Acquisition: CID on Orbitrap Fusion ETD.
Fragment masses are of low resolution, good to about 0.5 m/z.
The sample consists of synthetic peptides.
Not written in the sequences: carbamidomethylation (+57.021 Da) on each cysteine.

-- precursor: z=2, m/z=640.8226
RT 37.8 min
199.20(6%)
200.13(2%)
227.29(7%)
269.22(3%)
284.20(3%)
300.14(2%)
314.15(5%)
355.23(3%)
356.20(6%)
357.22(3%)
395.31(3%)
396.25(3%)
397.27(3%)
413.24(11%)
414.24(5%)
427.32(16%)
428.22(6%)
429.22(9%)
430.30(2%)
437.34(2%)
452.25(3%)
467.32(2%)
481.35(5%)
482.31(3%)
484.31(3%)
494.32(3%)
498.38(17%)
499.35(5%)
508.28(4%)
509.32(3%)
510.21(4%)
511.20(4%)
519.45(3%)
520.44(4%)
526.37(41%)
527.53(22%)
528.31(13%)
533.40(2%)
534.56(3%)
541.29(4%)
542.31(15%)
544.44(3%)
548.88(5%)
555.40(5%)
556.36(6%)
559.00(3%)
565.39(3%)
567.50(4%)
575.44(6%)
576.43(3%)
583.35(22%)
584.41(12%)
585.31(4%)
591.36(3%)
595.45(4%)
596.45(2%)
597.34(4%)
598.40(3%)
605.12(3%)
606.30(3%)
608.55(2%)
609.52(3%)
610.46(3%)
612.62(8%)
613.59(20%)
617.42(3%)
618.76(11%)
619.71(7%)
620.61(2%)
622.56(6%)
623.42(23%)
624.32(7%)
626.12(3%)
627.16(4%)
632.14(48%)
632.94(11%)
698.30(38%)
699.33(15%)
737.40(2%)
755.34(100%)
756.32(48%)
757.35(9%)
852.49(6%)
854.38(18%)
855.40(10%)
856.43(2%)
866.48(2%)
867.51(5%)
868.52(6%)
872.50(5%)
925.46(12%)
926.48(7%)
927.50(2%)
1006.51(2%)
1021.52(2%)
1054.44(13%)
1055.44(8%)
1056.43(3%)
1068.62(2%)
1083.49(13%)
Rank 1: LLEAVGGPDCHL
ID confidence: confident, 99%
Modifications: only the fixed ones
Chemical formula: C55H89N15O18S
Theoretical neutral mass: 1279.6231 Da
Intensity explained: 55%
Backbone bonds with an ion: 7 of 11
Observed mass: 1279.631 Da
Specificity: one end was not made by the enzyme
Stretches of unproven order: G7-D9, H11-L12
Labelled peaks: 269.22 (y2+ +HL); 429.22 (y3+ +C); 698.30 (y6+ +GPD); 755.34 (y7+ +G); 854.38 (y8+ +V); 925.46 (y9+ +A); 1054.44 (y10+ +E); 227.29 (b2+ +LL); 356.20 (b3+ +E); 427.32 (b4+ +A); 526.37 (b5+ +V); 583.35 (b6+ +G); 852.49 (b9+ +GPD); 508.28 (b5-H2O+); 565.39 (b6-H2O+); 199.20 (a2+); 498.38 (a5+); 632.14 (parent-H2O++); 428.22 (b4+ 13C); 430.30 (y3+ 13C); 699.33 (y6+ 13C); 756.32 (y7+ 13C); 855.40 (y8+ 13C); 926.48 (y9+ 13C); 1055.44 (y10+ 13C)